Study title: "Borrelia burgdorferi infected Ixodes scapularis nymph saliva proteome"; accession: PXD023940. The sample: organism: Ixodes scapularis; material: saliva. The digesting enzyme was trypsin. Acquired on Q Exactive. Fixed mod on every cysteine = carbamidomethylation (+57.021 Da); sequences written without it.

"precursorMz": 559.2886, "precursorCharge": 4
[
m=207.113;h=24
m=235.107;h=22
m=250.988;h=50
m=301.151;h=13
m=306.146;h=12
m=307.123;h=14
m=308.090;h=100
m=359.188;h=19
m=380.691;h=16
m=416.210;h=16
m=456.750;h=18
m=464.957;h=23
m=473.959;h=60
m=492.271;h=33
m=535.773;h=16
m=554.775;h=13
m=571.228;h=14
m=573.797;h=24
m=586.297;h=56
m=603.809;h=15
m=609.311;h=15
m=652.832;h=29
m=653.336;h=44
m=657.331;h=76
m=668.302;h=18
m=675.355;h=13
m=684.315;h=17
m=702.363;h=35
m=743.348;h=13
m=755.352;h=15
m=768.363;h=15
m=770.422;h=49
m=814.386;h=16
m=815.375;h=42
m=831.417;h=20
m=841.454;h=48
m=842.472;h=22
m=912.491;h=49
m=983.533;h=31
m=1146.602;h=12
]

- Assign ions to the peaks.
  y6 586.297
y7 +A 657.331
y8 +L 770.422
y9 +A 841.454
y10 +A 912.491
y10++ 456.750
y11 +A 983.533
y11++ 492.271
y12 +Y 1146.602
y12++ 573.797
y13++ +A 609.311
y14++ +S 652.832
y15++ +V 702.363
b7++ 380.691
b8 +A 831.417
b8++ 416.210
b7-NH3 743.348
b8-NH3 814.386
b11-H2O++ 535.773
precursor-H2O++++ 554.775
internal AY-CO 207.113
internal AY 235.107
internal AYA 306.146
y14++ isotope 653.336

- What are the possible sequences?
    NPSPHNLAVSAYAAALAGHSSAK, firm